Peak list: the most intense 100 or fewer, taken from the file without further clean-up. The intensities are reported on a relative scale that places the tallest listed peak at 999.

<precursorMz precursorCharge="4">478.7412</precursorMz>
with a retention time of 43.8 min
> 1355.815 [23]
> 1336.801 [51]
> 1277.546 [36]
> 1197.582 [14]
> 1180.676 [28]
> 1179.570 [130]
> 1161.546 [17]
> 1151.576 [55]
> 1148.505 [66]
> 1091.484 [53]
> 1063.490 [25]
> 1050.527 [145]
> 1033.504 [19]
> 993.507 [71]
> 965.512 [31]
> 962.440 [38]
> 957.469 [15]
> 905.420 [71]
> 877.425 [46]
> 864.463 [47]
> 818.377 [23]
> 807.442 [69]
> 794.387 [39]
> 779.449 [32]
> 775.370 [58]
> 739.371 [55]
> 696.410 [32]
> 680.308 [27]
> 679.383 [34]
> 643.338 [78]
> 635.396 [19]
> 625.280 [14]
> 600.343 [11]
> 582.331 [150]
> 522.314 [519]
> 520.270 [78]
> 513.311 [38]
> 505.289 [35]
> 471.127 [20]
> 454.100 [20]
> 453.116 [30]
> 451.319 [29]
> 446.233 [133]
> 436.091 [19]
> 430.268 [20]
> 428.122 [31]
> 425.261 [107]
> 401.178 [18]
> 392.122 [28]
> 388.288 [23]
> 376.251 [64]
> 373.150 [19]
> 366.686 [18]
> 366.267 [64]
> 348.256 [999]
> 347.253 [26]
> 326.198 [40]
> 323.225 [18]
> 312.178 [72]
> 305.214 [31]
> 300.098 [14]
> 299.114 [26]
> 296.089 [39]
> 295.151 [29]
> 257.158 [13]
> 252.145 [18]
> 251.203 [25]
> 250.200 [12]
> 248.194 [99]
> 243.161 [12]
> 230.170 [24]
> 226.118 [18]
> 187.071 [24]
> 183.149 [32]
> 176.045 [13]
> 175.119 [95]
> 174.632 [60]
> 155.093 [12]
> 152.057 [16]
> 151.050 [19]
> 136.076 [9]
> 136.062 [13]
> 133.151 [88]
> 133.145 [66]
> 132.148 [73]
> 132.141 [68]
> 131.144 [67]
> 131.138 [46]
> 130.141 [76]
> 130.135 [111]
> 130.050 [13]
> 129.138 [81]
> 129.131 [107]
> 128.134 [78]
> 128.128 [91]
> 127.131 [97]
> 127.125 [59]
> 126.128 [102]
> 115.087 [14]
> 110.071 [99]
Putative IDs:
- (tmtpro)-AHS(ph)PQGEGEIPLHR, 0.99
Modified residues: a TMTpro tag on the N-terminus and phosphorylation on S3 | Chemical formula: C73[13C]7H128N23[15N]2O27P | Monoisotopic mass: 1910.9325 Da | Mass error: +1.7 ppm | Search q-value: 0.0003 | Protein match: SH3 and multiple ankyrin repeat domains protein 3 (Shank3, Q9JLU4) | Location: 480-493 | Precursor neutral mass: 1910.936 Da
What each peak is:
- 175.119: y(1)
- 312.178: y(2)
- 425.261: y(3)
- 522.314: y(4)
- 635.396: y(5)
- 376.251: b(1)
- 513.311: b(2)
- 257.158: b(2)++
- 680.308: b(3)
- 905.420: b(5)
- 962.440: b(6)
- 1091.484: b(7)
- 1148.505: b(8)
- 1277.546: b(9)
- 295.151: y(2)-NH3
- 505.289: y(4)-NH3
- 582.331: b(3)-H3PO4
- 679.383: b(4)-H3PO4
- 807.442: b(5)-H3PO4
- 864.463: b(6)-H3PO4
- 993.507: b(7)-H3PO4
- 1050.527: b(8)-H3PO4
- 1179.570: b(9)-H3PO4
- 348.256: a(1)
- 877.425: a(5)
- 1063.490: a(7)
- 187.071: int GE
- 226.118: int PQ
- 110.071: imm H
- 305.214: whole tag
- 126.128: reporter
- 127.125: reporter
- 127.131: reporter
- 128.128: reporter
- 128.134: reporter
- 129.131: reporter
- 129.138: reporter
- 130.135: reporter
- 130.141: reporter
- 131.138: reporter
- 131.144: reporter
- 132.141: reporter
- 132.148: reporter
- 133.145: reporter
- 133.151: reporter

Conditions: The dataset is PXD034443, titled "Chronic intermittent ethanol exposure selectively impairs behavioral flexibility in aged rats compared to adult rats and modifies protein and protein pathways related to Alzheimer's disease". The sample is from Rattus norvegicus. Proteins were proteolysed with trypsin. The experiment used Q Exactive HF as its mass spectrometer.